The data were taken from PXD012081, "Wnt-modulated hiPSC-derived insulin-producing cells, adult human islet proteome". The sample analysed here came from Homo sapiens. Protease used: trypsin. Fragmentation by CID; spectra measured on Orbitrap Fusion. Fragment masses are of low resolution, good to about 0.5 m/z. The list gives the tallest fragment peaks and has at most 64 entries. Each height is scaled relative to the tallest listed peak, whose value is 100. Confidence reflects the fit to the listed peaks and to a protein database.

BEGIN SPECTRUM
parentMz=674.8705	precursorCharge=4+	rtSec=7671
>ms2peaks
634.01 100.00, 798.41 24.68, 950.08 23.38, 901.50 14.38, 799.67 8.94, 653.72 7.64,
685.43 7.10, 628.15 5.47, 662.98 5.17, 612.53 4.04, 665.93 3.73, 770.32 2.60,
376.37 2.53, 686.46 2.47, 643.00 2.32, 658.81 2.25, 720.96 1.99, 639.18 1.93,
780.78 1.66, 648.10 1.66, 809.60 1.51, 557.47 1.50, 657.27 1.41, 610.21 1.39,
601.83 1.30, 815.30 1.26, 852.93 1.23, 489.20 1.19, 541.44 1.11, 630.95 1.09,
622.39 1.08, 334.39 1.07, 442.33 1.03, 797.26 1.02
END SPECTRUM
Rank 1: [+229.1629]-VLVSGLPPSGSWQDLK[+229.1629]DHM[+15.9949]R
Match probability: 90%
Calculated mass: 2695.4522 Da
Backbone bonds with an ion: 4 of 19
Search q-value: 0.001
Organism: Homo sapiens
Peak assignments: 612.53 [b11^2+], 634.01 [y14^3+], 685.43 [b5], 686.46 [b5 isotope], 798.41 [b6], 901.50 [y13^2+], 950.08 [y14^2+]